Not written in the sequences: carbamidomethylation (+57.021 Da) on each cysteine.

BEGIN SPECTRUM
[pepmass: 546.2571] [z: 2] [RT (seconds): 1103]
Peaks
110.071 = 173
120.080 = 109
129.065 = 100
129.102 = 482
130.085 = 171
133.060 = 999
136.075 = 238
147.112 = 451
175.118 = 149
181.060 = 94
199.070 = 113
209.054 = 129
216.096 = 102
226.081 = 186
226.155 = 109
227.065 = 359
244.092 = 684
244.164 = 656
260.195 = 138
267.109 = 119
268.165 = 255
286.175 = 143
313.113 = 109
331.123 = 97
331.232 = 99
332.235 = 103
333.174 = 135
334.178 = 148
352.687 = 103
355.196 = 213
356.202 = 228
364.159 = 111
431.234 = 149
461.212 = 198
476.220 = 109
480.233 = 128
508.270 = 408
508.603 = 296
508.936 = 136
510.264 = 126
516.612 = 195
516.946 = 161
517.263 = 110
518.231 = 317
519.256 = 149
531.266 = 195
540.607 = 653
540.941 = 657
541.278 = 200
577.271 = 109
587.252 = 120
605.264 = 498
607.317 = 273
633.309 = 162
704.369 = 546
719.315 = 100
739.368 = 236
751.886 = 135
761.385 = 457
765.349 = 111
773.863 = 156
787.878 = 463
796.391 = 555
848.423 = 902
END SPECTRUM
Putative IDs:
1) DQSGPPHEPK, probability 99%
Molecular formula: C46H70N14O17 | Calculated monoisotopic mass: 1090.5043 Da | Error: -4.3 ppm | Order taken from the database: D1-Q2, H7-E8
Annotation: H immonium (110.071); y1-H2O (129.102); y1-NH3 (130.085); y1 (147.112); a2 (216.096); b2-H2O (226.081); y2-H2O (226.155); b2-NH3 (227.065); b2 (244.092); y2 (244.164); b3-H2O (313.113); b3 (331.123); y6 2+ (352.687); y3-H2O (355.196); PHE internal (364.159); PPHE internal (461.212); y9-NH3 2+ (480.233); y4 (510.264); y5 (607.317); y6 (704.369); y7 (761.385); y8 (848.423)

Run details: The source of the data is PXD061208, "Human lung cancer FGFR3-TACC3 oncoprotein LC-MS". The analysed material came from Homo sapiens. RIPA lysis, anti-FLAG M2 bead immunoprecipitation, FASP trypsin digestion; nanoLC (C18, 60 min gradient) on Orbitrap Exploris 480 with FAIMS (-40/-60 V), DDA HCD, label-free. Cleaved with trypsin. MS instrument: Orbitrap Exploris 480 | fragmentation: HCD.